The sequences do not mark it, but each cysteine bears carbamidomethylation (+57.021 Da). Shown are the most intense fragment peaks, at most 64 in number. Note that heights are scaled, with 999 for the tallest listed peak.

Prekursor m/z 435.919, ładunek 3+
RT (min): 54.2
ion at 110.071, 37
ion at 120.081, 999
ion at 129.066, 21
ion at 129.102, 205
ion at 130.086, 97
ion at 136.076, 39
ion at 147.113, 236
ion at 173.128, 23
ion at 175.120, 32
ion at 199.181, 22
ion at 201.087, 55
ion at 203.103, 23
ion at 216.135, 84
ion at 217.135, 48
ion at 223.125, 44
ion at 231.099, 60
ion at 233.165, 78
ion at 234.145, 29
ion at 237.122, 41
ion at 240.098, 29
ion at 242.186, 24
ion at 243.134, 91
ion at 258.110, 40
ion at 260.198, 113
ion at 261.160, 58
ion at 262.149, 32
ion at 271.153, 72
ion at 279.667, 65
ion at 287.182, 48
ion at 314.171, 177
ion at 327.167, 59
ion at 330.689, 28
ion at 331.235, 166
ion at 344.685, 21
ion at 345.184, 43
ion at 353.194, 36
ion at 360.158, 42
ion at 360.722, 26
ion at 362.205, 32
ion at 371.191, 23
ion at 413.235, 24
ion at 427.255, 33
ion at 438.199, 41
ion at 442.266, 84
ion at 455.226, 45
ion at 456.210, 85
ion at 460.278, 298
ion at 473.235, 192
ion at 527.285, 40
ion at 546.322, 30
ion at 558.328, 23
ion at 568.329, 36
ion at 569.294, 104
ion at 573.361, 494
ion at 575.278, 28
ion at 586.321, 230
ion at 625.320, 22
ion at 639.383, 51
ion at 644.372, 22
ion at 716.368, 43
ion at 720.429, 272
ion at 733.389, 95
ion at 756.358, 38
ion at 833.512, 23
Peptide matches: {"SKEQLFLEALK": 0.99}
Molecular formula: C60H100N14O18
Explained intensity: 81%
Cleavages seen: 8 of 10
Protein: IgG receptor FcRn large subunit p51 (Fcgrt, Q61559)
Neutral mass: 1304.735 Da
Residues whose order the peaks leave open: S1-K2, E3-Q4
Identified fragments:
ion at 110.071, 37 <?>
ion at 120.081, 999 <imm. F>
ion at 129.066, 21 <?>
ion at 129.102, 205 <y1-H2O>
ion at 130.086, 97 <y1-NH3>
ion at 136.076, 39 <?>
ion at 147.113, 236 <y1>
ion at 173.128, 23 <?>
ion at 175.120, 32 <?>
ion at 199.181, 22 <?>
ion at 201.087, 55 <internal EA>
ion at 203.103, 23 <?>
ion at 216.135, 84 <b2>
ion at 217.135, 48 <?>
ion at 223.125, 44 <?>
ion at 231.099, 60 <?>
ion at 233.165, 78 <internal LF-CO>
ion at 234.145, 29 <?>
ion at 237.122, 41 <b4(2+)>
ion at 240.098, 29 <internal EQ-H2O>
ion at 242.186, 24 <y2-H2O>
ion at 243.134, 91 <internal LE>
ion at 258.110, 40 <internal EQ>
ion at 260.198, 113 <y2>
ion at 261.160, 58 <internal LF>
ion at 262.149, 32 <?>
ion at 271.153, 72 <?>
ion at 279.667, 65 <?>
ion at 287.182, 48 <y5(2+)>
ion at 314.171, 177 <internal LEA>
ion at 327.167, 59 <b3-H2O>
ion at 330.689, 28 <?>
ion at 331.235, 166 <y3>
ion at 344.685, 21 <?>
ion at 345.184, 43 <?>
ion at 353.194, 36 <?>
ion at 360.158, 42 <?>
ion at 360.722, 26 <y6(2+)>
ion at 362.205, 32 <?>
ion at 371.191, 23 <internal EQL>
ion at 413.235, 24 <?>
ion at 427.255, 33 <internal LEAL>
ion at 438.199, 41 <?>
ion at 442.266, 84 <y4-H2O>
ion at 455.226, 45 <b4-H2O>
ion at 456.210, 85 <b4-NH3>
ion at 460.278, 298 <y4>
ion at 473.235, 192 <b4>
ion at 527.285, 40 <?>
ion at 546.322, 30 <?>
ion at 558.328, 23 <a5>
ion at 568.329, 36 <?>
ion at 569.294, 104 <b5-NH3>
ion at 573.361, 494 <y5>
ion at 575.278, 28 <?>
ion at 586.321, 230 <b5>
ion at 625.320, 22 <?>
ion at 639.383, 51 <?>
ion at 644.372, 22 <?>
ion at 716.368, 43 <b6-NH3>
ion at 720.429, 272 <y6>
ion at 733.389, 95 <b6>
ion at 756.358, 38 <?>
ion at 833.512, 23 <y7>

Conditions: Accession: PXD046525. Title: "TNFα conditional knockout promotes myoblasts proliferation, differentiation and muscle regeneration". Taxonomy: Mus musculus. Sample details: material: primary myoblasts; genotype: floxed control (Tnf flox); time: 2 days differentiation; extract: cytoplasmic protein fraction. The enzyme used for digestion was trypsin. Mass spectrometer: Orbitrap Exploris 480. Fragmentation method: HCD.